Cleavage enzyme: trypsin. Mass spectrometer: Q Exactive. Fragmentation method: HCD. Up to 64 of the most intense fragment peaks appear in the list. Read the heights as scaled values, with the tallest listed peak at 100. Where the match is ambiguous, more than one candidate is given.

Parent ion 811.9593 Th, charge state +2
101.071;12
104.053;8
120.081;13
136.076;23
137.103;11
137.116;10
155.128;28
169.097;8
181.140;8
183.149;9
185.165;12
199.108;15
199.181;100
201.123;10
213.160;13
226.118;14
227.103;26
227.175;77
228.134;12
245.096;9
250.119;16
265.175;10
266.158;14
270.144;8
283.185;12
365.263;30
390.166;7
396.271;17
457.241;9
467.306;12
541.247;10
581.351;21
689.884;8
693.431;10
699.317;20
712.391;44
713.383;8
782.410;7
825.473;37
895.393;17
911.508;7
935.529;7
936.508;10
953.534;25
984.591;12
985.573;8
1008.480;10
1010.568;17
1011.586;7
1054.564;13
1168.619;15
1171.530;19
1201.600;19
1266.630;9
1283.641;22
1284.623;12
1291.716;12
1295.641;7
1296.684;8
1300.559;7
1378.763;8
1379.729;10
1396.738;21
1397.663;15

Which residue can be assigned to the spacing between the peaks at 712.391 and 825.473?
The gap is 113.082, which matches leucine or isoleucine (L/I), residue mass 113.084.

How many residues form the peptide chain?
The peptide has 14 residues.

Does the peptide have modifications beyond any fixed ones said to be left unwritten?
Yes, it carries a heavy SILAC label on K14.

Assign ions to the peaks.
155.13,y1+ +K[+8.0142]
283.19,y2+ +Q
396.27,y3+ +L
467.31,y4+ +A
581.35,y5+ +N
712.39,y6+ +M
825.47,y7+ +I
953.53,y8+ +Q
1168.62,y10+ +NT
1283.64,y11+ +D
1396.74,y12+ +L
227.18,b2+ +LL
911.51,b8+
137.12,y1-H2O+
265.18,y2-H2O+
266.16,y2-NH3+
936.51,y8-NH3+
1266.63,y11-NH3+
199.18,a2+
457.24,internal-NTQI
101.07,imm. Q
104.05,imm. M

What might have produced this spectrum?
LLLDNTQIMNALQK[+8.0142] (99%)

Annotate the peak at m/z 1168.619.
The peak at m/z 1168.619 belongs to y10+, i.e. the last 10 residues (NTQIMNALQK), charge 1+.

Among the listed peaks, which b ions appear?
b2 and b8.